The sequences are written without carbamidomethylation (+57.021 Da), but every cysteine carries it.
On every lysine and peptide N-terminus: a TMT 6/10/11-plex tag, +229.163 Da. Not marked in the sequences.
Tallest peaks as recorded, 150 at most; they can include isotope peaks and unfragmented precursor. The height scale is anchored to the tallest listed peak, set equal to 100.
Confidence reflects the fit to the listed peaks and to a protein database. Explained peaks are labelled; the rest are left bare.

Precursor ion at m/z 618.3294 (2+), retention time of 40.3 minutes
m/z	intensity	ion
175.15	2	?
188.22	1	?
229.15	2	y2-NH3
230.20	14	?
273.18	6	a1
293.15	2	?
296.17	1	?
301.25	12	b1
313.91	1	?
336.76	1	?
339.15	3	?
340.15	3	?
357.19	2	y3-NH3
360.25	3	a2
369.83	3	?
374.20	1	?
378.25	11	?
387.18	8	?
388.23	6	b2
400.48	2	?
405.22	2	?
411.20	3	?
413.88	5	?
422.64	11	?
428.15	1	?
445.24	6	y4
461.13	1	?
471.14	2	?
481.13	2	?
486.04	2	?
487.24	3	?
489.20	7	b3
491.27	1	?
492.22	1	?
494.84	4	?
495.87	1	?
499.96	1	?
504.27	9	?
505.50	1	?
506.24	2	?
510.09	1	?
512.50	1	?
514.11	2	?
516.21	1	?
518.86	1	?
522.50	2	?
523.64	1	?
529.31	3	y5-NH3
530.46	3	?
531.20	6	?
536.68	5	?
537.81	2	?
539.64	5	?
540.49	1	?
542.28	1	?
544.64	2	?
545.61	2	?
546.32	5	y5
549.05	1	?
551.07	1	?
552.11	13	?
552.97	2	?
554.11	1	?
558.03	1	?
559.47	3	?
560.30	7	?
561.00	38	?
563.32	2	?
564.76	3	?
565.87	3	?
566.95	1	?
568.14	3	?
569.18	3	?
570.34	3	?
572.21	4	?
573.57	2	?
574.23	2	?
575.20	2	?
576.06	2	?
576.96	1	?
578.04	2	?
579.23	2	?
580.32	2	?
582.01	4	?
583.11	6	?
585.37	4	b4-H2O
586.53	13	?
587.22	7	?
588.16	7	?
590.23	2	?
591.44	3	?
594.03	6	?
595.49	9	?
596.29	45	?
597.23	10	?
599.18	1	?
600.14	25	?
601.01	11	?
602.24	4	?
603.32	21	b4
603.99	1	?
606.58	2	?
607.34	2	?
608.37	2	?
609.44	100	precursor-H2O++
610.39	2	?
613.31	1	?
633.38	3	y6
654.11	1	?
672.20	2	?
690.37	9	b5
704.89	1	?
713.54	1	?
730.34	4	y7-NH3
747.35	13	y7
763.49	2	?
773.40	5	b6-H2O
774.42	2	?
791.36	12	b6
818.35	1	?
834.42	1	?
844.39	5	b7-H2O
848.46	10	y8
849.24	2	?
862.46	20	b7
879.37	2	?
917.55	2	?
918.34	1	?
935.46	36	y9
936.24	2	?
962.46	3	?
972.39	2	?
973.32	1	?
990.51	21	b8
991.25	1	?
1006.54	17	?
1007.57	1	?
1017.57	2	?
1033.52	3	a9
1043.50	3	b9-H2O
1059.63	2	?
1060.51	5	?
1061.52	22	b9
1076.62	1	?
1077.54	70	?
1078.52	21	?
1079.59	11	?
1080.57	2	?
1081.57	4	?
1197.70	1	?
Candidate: ASTNSTAQAR
Conf.: confident, 99%
Elemental formula: C46[13C]4H87N16[15N]O19
Error: -2.1 ppm
Intensity explained: 38%
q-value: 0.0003
Protein match: Guanine nucleotide-binding protein subunit gamma (Gng12, A0A8I6GAY3)
Protein positions: 130-139
Observed mass: 1234.644 Da
Order taken from the database: none

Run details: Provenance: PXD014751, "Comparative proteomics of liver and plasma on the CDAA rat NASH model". This one is from Rattus norvegicus. Sample conditions: strain: Han Wistar (RjHan:WI); time: 12 weeks on diet; diet: CDAA and CSAA animals mixed in one TMT plex. The peptides result from digestion with trypsin. For these measurements the instrument was Orbitrap Fusion Lumos and fragmentation was done by CID. Fragment m/z values are accurate only to about 0.5.